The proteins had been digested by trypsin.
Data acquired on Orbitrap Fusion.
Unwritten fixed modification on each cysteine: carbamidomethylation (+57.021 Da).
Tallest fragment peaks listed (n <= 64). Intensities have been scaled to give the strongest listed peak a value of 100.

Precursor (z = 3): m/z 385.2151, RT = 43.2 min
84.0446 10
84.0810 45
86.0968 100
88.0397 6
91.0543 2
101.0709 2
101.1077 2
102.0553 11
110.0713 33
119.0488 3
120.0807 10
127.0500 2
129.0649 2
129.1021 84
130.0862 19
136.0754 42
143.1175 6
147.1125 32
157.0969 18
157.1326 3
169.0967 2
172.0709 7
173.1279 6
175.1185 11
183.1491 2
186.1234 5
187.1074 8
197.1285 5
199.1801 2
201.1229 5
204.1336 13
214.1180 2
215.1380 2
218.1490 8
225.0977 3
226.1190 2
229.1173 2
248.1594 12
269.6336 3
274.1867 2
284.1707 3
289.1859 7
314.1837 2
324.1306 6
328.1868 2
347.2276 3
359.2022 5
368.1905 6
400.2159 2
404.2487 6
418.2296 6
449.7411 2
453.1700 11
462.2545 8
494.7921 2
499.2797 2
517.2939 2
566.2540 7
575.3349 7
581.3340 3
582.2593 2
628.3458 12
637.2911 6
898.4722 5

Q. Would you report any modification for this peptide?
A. No.

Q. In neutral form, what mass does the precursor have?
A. Evaluating 3 × (m/z − 1.00728) gives 1152.623 Da.

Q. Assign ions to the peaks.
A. [(86.0968, "immonium L/I"), (129.1021, "a2"), (84.0810, "immonium K-NH3"), (110.0713, "immonium H"), (147.1125, "y1"), (130.0862, "y1-NH3"), (157.0969, "b2"), (204.1336, "y2"), (628.3458, "y6"), (187.1074, "y2-NH3"), (172.0709, "internal GN"), (173.1279, "internal SI-CO"), (404.2487, "y4"), (201.1229, "internal SI"), (898.4722, "y9"), (186.1234, "y2-H2O"), (225.0977, "internal SH"), (449.7411, "y9^2"), (214.1180, "internal NV"), (101.1077, "immonium K"), (499.2797, "y10^2")]

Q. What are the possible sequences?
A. VGVGNVSHSIGK
Estimated confidence: high, 99%

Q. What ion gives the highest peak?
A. You are looking at immonium L/I at m/z 86.0968, which corresponds to the immonium ion of leucine or isoleucine.

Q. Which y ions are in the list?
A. y1, y2, y4, y6, y9 and y10.

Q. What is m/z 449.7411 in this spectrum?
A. The identity of the m/z 449.7411 peak is y9^2: the last 9 residues (GNVSHSIGK), charge 2+.